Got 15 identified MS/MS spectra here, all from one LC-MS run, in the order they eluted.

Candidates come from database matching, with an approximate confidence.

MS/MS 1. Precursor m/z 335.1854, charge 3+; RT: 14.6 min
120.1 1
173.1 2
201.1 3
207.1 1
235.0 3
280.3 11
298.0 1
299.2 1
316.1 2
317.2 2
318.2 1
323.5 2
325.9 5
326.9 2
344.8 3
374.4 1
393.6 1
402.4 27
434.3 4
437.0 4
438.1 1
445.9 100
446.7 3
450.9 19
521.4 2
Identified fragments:
y5++ 280.3
y6++ +E 344.8
y7++ +D 402.4
y8++ +S 445.9
b2+ +LS 201.1
b3+ +D 316.1
a2+ 173.1
Best match: LSDEGKINK
Certainty: very high
Backbone bonds with an ion: 4 of 8; Stretches of unproven order: G5-K9

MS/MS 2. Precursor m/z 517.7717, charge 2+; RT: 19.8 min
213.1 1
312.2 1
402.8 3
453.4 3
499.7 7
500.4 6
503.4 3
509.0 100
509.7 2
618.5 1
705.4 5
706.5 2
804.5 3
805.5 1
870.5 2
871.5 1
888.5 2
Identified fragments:
y4+ 503.4
y6+ +SD 705.4
y7+ +V 804.5
y7++ 402.8
y8++ +T 453.4
b3-H2O+ 312.2
b8-H2O+ 870.5
prec-H2O++ 509.0
y6+ iso1 706.5
y7+ iso1 805.5
Best match: ETVSDKIDK
Certainty: very high
Backbone bonds with an ion: 4 of 8; Stretches of unproven order: S4-D5, K6-K9

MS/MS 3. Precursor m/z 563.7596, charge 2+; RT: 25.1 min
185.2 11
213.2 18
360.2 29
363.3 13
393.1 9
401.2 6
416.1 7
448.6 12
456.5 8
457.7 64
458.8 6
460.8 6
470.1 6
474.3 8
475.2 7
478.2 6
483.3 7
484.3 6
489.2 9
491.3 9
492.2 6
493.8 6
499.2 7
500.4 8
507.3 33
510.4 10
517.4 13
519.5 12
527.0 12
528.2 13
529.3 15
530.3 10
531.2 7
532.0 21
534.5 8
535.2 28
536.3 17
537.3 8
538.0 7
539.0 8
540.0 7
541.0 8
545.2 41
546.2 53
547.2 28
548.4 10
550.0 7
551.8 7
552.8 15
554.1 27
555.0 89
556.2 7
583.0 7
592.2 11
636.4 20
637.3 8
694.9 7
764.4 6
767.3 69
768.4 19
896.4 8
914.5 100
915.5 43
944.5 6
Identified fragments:
y3+ +SEK 363.3
y4+ +D 478.2
y5+ +G 535.2
y6+ +T 636.4
y7+ +M 767.3
y8+ +M[Oxidation] 914.5
y8++ 457.7
y9++ +V 507.3
b2+ +IV 213.2
b3+ +M[Oxidation] 360.2
b4+ +M 491.3
b5+ +T 592.2
b7+ +GD 764.4
y8-H2O+ 896.4
b4-NH3+ 474.3
a2+ 185.2
prec-H2O++ 555.0
y6+ iso1 637.3
y7+ iso1 768.4
y8+ iso1 915.5
Best match: IVM[Oxidation]MTGDSEK
Certainty: very high
Backbone bonds with an ion: 7 of 9; Stretches of unproven order: S8-K10

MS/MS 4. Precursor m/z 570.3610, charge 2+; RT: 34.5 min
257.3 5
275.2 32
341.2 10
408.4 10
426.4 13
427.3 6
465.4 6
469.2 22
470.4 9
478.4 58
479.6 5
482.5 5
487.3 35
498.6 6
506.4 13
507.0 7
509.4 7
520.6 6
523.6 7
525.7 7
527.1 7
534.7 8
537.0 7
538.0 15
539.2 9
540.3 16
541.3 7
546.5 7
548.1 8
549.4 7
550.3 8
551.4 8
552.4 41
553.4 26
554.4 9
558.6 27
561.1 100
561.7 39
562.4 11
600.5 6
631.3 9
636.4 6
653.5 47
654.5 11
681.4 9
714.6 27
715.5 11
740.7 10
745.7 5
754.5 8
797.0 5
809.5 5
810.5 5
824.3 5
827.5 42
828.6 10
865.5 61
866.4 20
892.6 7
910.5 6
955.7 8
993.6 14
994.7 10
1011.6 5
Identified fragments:
y2+ +KK 275.2
y4+ +PD 487.3
y5+ +I 600.5
y6+ +N 714.6
y7+ +L 827.5
y8+ +K 955.7
y8++ 478.4
b4+ 426.4
b5+ +N 540.3
b6+ +I 653.5
b8+ +PD 865.5
b9+ +K 993.6
y2-H2O+ 257.3
y7-H2O+ 809.5
y7-NH3+ 810.5
b4-H2O+ 408.4
b6-NH3+ 636.4
y4-H2O+ or y8-H2O++ 469.2
prec-H2O++ 561.1
b5+ iso1 541.3
b6+ iso1 654.5
y6+ iso1 715.5
y7+ iso1 828.6
b8+ iso1 866.4
b9+ iso1 994.7
Best match: ALKLNIPDKK
Certainty: very high
Backbone bonds with an ion: 7 of 9; Stretches of unproven order: A1-L2, P7-D8

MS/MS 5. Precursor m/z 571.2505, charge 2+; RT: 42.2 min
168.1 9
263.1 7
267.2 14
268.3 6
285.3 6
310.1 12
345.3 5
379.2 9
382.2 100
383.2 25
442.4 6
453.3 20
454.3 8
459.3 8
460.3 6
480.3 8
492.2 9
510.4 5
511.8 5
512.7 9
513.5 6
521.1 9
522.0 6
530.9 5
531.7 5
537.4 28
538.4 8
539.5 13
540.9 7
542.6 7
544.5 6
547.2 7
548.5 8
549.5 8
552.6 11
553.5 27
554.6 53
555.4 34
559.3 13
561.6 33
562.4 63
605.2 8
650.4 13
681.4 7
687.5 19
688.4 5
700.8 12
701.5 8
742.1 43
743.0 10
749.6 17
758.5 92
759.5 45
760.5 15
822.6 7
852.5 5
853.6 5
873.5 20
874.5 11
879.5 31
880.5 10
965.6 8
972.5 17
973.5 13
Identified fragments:
y3+ +FGR 379.2
y4+ +T 480.3
y5+ +G 537.4
y6+ +L 650.4
y8+ +GD 822.6
y9+ +G 879.5
b2+ +DM[Oxidation] 263.1
b5+ +GGD 492.2
b6+ +L 605.2
prec-H2O++ 562.4
y5+ iso1 538.4
y9+ iso1 880.5
Best match: DM[Oxidation]GGDLGTFGR
Certainty: very high
Backbone bonds with an ion: 6 of 10; Stretches of unproven order: D1-M2, G4-D5, F9-R11

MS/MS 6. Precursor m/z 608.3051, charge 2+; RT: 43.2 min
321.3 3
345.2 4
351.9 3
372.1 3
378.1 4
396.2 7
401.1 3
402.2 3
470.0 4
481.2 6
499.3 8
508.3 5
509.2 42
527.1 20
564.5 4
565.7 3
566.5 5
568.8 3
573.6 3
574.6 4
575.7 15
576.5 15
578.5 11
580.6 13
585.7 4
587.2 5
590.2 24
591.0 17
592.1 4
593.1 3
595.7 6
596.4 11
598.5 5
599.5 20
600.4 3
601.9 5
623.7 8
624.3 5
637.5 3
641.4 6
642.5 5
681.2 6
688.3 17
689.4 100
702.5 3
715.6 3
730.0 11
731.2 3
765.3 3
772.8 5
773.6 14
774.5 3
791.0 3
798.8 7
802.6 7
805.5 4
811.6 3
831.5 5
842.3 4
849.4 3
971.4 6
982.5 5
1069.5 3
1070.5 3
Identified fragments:
y6+ 689.4
y7+ +I 802.6
b6+ 527.1
b7+ +P 624.3
b10+ +MQV 982.5
b11+ +S 1069.5
b5-H2O+ 396.2
b6-H2O+ 509.2
a7+ 596.4
prec-H2O++ 599.5
Best match: [Gln->pyro-Glu]-QGGSTIPMQVSK
Certainty: high
Backbone bonds with an ion: 5 of 11; Stretches of unproven order: Q1-T5, M8-V10

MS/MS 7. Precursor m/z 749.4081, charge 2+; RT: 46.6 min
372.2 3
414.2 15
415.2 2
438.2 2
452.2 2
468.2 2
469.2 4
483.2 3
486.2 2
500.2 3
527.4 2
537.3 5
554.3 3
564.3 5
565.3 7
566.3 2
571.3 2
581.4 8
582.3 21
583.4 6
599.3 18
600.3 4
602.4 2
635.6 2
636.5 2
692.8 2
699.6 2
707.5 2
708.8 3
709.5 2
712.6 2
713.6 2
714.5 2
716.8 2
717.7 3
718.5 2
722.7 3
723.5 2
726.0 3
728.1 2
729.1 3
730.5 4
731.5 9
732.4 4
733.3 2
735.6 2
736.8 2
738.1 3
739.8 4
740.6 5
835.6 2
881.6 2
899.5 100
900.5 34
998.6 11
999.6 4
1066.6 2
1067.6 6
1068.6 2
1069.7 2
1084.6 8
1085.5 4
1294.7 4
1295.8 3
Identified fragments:
y4+ 414.2
y5+ +L 527.4
y8+ +PM[Oxidation]Q 899.5
y9+ +V 998.6
y10+ +A 1069.7
b6+ 599.3
b10+ 1084.6
b12+ +PI 1294.7
b5-NH3+ 483.2
b6-H2O+ 581.4
b6-NH3+ 582.3
b10-H2O+ 1066.6
b10-NH3+ 1067.6
a6+ 571.3
prec-H2O++ 740.6
y4+ iso1 415.2
b6-NH3+ iso1 583.4
b6+ iso1 600.3
y8+ iso1 900.5
y9+ iso1 999.6
b10-NH3+ iso1 1068.6
b10+ iso1 1085.5
b12+ iso1 1295.8
Best match: LNSNAVPM[Oxidation]QLPIGK
Certainty: very high
Backbone bonds with an ion: 6 of 13; Stretches of unproven order: L1-N4, P7-Q9, P11-I12, G13-K14

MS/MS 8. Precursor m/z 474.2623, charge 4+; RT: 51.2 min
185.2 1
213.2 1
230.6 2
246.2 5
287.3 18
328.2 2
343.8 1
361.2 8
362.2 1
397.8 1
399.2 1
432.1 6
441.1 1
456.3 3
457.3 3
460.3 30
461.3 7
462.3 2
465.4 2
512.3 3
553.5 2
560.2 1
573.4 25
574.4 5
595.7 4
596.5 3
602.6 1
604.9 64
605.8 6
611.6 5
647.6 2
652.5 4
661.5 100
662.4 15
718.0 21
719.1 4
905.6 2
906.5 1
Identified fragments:
y2+ +VK 246.2
y3+ +D 361.2
y4+ +V 460.3
y4++ 230.6
y5+ +I 573.4
y5++ 287.3
b12++ 604.9
b13++ +I 661.5
b14++ +I 718.0
b13-H2O++ 652.5
y3+ iso1 362.2
y4+ iso1 461.3
y5+ iso1 574.4
Best match: DTSLKVPHGESGIIVDVK
Certainty: high
Backbone bonds with an ion: 5 of 17; Stretches of unproven order: D1-G12, V17-K18

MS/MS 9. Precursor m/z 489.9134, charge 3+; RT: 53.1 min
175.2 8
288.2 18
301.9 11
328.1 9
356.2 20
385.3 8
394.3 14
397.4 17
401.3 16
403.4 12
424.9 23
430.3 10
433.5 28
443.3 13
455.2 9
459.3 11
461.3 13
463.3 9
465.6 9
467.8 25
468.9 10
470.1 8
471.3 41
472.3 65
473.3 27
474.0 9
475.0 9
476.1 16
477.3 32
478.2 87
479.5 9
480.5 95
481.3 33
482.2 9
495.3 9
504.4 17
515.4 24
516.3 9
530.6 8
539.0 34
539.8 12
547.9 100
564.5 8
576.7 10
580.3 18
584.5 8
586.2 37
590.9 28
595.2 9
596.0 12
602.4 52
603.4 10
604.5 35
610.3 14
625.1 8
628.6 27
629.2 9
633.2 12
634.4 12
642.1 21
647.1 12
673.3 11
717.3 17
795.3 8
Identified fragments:
y1+ +R 175.2
y2+ +I 288.2
y3+ +I 401.3
y4+ +N 515.4
y5+ +S 602.4
y6+ +A 673.3
y7++ +N 394.3
y9++ +GY 504.4
y10++ +S 547.9
y11++ +I 604.5
b4+ 461.3
b7+ +GYN 795.3
b9++ +AS 477.3
b11++ +NI 590.9
b3-H2O+ 356.2
b4-H2O+ 443.3
y4+ iso1 516.3
y5+ iso1 603.4
Best match: EMISGYNASNIIR
Certainty: very high
Backbone bonds with an ion: 10 of 12; Stretches of unproven order: E1-M2, G5-Y6

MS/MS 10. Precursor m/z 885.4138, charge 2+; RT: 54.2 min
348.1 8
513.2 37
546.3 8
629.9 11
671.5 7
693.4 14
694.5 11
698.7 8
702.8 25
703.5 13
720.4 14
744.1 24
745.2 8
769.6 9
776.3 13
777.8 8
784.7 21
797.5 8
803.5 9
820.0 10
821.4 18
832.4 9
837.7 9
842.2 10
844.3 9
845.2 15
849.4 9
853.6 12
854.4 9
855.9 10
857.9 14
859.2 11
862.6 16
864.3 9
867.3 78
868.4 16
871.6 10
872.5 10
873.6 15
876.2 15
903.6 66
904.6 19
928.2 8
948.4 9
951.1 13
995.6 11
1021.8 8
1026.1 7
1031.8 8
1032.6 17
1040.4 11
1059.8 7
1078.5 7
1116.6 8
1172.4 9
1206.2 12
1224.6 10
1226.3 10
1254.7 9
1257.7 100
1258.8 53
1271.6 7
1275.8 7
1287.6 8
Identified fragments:
y5+ 546.3
y6+ +F 693.4
y8+ +PI 903.6
y9+ +Q 1031.8
y11+ +PE 1257.7
y13++ +YM[Oxidation] 784.7
b4+ 513.2
b7+ +PEQ 867.3
b10+ +PIF 1224.6
b3-H2O+ 348.1
b7-H2O+ 849.4
b7+ iso1 868.4
y8+ iso1 904.6
y11+ iso1 1258.8
Best match: SDYM[Oxidation]PEQPIFNSGIR
Certainty: very high
Backbone bonds with an ion: 6 of 14; Stretches of unproven order: S1-D2, Y3-M4, P5-E6, P8-I9, N11-R15

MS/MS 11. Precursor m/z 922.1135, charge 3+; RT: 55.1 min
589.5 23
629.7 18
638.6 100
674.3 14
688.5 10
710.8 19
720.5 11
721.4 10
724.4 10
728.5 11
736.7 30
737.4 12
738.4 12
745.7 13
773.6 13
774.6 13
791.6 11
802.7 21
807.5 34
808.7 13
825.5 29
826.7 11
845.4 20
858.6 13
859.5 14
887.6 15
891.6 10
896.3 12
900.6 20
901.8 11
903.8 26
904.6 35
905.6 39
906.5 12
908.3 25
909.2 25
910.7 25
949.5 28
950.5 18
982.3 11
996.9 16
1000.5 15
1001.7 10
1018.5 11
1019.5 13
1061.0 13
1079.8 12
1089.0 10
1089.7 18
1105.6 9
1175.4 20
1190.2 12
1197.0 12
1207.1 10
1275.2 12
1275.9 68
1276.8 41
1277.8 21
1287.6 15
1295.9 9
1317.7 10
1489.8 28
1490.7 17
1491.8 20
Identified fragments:
y5+ 589.5
y6+ +V 688.5
y7+ +N 802.7
y8+ +F 949.5
y11+ +PTQ 1275.9
y11++ 638.6
y13++ +TA 724.4
y16++ +NMD 904.6
y18++ +PS 996.9
y19++ +K 1061.0
y22++ +GAT 1175.4
b8+ 773.6
b13+ 1317.7
b15+ +TA 1489.8
b15++ 745.7
b19++ 982.3
b21++ +NV 1089.0
b23++ +TD 1197.0
b25++ +VV 1295.9
b15-H2O++ 736.7
y8+ iso1 950.5
y11+ iso1 1276.8
b15+ iso1 1490.7
Best match: SEAQGATKPSNMDTAPTQFNVTDVVR
Certainty: very high
Backbone bonds with an ion: 12 of 25; Stretches of unproven order: S1-Q4, G5-T7, P9-S10, N11-D13, T14-A15, P16-Q18, T22-D23

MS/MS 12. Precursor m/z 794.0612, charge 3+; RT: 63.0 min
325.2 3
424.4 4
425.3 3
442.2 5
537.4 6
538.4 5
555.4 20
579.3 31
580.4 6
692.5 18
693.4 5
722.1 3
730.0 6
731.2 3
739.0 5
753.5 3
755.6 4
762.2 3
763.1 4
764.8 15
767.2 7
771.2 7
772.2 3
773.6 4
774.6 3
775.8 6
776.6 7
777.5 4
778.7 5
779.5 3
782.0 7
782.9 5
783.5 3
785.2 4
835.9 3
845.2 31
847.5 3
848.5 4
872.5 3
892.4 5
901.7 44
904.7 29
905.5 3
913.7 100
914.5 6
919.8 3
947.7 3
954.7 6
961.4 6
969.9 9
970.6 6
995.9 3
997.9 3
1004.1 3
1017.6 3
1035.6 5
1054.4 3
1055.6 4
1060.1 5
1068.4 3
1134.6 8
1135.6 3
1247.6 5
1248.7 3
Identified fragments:
y5+ 579.3
y6+ +I 692.5
y8+ +YV 954.7
y9+ +T 1055.6
y16++ 913.7
y17++ +I 969.9
b4+ 442.2
b5+ +I 555.4
b15++ 845.2
b16++ +I 901.7
y16-H2O++ 904.7
b3-H2O+ 325.2
y5+ iso1 580.4
y6+ iso1 693.4
Best match: EVNVIPEEGETQTYVIPYGSR
Certainty: high
Backbone bonds with an ion: 6 of 20; Stretches of unproven order: E1-V4, P6-Q12, Y14-V15, P17-R21

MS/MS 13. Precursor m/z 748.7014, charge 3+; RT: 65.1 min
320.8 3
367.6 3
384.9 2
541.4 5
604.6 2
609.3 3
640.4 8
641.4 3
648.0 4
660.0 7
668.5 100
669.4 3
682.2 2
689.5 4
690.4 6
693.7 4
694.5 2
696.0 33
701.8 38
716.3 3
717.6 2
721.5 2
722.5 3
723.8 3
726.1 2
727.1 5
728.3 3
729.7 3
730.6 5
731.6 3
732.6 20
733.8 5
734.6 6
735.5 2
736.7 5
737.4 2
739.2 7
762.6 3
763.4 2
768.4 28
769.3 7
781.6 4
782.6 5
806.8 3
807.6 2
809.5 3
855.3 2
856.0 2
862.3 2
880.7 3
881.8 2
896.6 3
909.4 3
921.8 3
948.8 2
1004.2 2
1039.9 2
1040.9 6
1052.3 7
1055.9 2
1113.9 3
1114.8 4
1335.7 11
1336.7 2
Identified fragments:
y5+ 609.3
y6+ +L 722.5
y13+ 1335.7
y13++ 668.5
y14++ +Q 732.6
b6+ 682.2
b8+ +VQ 909.4
y13+ iso1 1336.7
Best match: [Acetyl]-VPNTNNVQPGGNNSSLSFLDK
Certainty: high
Backbone bonds with an ion: 5 of 20; Stretches of unproven order: V1-N6, P9-S15, S17-K21

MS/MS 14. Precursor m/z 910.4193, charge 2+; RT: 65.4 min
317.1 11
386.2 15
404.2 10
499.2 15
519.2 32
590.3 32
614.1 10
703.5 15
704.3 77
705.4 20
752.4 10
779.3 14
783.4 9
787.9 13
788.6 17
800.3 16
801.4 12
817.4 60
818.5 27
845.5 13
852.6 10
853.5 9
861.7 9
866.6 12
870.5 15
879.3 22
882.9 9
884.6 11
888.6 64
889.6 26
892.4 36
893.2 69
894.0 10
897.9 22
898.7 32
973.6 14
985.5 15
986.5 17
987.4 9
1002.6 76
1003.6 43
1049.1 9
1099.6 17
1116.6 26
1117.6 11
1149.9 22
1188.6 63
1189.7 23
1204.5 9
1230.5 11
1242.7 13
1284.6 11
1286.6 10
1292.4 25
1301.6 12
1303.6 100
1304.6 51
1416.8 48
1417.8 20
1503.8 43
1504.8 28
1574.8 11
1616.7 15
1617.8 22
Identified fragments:
y5+ 519.2
y6+ +A 590.3
y7+ +N 704.3
y8+ +L 817.4
y9+ +A 888.6
y10+ +N 1002.6
y11+ +W 1188.6
y12+ +D 1303.6
y13+ +I 1416.8
y14+ +S 1503.8
y14++ 752.4
y15+ +A 1574.8
y15++ 787.9
b3+ +NMA 317.1
b10+ 1116.6
b11+ +N 1230.5
b12+ +A 1301.6
b15+ +DAE 1616.7
y9-H2O+ 870.5
y12-NH3+ 1286.6
b5-H2O+ 499.2
b7-H2O+ 800.3
b9-NH3+ 986.5
b10-NH3+ 1099.6
b12-NH3+ 1284.6
b4-H2O+ or y4-H2O+ 386.2
b4+ or y4+ 404.2
b9-H2O+ or y10-NH3+ 985.5
y7+ iso1 705.4
y9+ iso1 889.6
b9-NH3+ iso1 987.4
b10+ iso1 1117.6
y11+ iso1 1189.7
y12+ iso1 1304.6
y13+ iso1 1417.8
y14+ iso1 1504.8
Best match: NMASIDWNALNADAEGK
Certainty: very high
Backbone bonds with an ion: 12 of 16; Stretches of unproven order: N1-M2, D13-E15, G16-K17

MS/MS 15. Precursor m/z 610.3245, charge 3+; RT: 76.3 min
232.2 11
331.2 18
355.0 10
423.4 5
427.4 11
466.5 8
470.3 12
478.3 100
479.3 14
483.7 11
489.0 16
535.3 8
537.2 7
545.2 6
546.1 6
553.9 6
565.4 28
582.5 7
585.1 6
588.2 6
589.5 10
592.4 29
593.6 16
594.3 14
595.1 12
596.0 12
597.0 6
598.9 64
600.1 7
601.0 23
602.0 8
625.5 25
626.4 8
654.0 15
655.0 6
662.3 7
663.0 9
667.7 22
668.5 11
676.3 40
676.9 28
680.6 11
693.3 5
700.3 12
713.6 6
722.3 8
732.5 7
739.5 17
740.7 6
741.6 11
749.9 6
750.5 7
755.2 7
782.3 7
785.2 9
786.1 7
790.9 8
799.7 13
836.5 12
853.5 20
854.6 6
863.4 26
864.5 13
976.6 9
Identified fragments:
y2+ +GR 232.2
y3+ +V 331.2
y4+ +F 478.3
y6+ +NF 739.5
y7+ +N 853.5
y7++ 427.4
y8++ +L 483.7
y9++ +Y 565.4
y11++ +ET 680.6
b4+ 470.3
b6+ +ET 700.3
b7+ +Y 863.4
b8+ +L 976.6
b8++ 489.0
b11++ +NNF 676.3
b12++ +F 749.9
b13++ +V 799.7
y6-NH3+ 722.3
b7-H2O++ 423.4
y4+ iso1 479.3
y6+ iso1 740.7
y7+ iso1 854.6
b7+ iso1 864.5
Best match: DKILETYLNNFFVGR
Certainty: very high
Backbone bonds with an ion: 8 of 14; Stretches of unproven order: D1-L4, E5-T6, N10-F11, G14-R15

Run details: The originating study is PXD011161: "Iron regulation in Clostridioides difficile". In terms of species, the sample is from Clostridioides difficile 050-P50-2011. Sample details: material: cells (cytoplasmic proteome); genotype: wild type; treatment: low iron; dose: 0.2 µM iron; time: exponential growth phase; medium: Clostridium difficile minimal medium (CDMM). The protease here was trypsin. Acquired on LTQ Orbitrap Elite with CID. Fragments were measured at unit resolution, so match them within 0.5 m/z.